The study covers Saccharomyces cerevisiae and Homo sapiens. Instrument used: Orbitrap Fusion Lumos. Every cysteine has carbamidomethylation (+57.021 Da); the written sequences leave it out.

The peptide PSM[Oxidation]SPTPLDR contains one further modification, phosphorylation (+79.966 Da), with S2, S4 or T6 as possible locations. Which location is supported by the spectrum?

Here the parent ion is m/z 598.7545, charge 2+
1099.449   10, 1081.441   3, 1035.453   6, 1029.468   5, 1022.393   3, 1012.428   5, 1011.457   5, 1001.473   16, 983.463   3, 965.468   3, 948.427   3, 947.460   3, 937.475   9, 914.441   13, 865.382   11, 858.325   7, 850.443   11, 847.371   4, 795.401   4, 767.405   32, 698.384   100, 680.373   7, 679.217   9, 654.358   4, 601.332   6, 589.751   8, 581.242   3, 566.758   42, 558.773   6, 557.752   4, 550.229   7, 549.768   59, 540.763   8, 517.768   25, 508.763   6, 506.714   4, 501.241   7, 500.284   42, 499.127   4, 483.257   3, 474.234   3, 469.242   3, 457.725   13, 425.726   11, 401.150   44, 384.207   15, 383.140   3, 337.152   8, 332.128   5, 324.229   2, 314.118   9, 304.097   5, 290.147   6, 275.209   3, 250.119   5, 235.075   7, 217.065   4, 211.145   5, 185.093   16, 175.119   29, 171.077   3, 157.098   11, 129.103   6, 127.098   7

Site = S4; peptide = PSM[Oxidation]S[Phospho]PTPLDR. Supporting ion data: b2 at 185.093, b3 at 332.128 and y7 at 865.382. Fit: S4, not S2. S4 accounts for b4 at 499.127, y5 at 601.332 and y6 at 698.384, which T6 cannot do.

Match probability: 0.99
Peak labels: {"a2": 157.098, "y1": 175.119, "b2": 185.093, "int PL": 211.145, "int SM[Oxidation]-H2O": 217.065, "int SM[Oxidation]": 235.075, "y2": 290.147, "b3-H2O": 314.118, "b3": 332.128, "y7-H3PO4++": 384.207, "b4-H3PO4": 401.150, "y8-H3PO4++": 457.725, "y4-NH3": 483.257, "b4": 499.127, "y4": 500.284, "y9-H3PO4++": 501.241, "y8++": 506.714, "precursor-H3PO4++": 549.768, "y9++": 550.229, "precursor-CH4SO++": 566.758, "precursor-H2O++": 589.751, "y5": 601.332, "b6-H2O": 679.217, "y6-H2O": 680.373, "y6": 698.384, "y7-H3PO4": 767.405, "y7-H2O": 847.371, "y7": 865.382, "y8-H3PO4": 914.441, "y8-CH4SO": 948.427, "y9-H3PO4": 1001.473, "y8": 1012.428, "b9": 1022.393, "y9-CH4SO": 1035.453, "y9-H2O": 1081.441, "y9": 1099.449}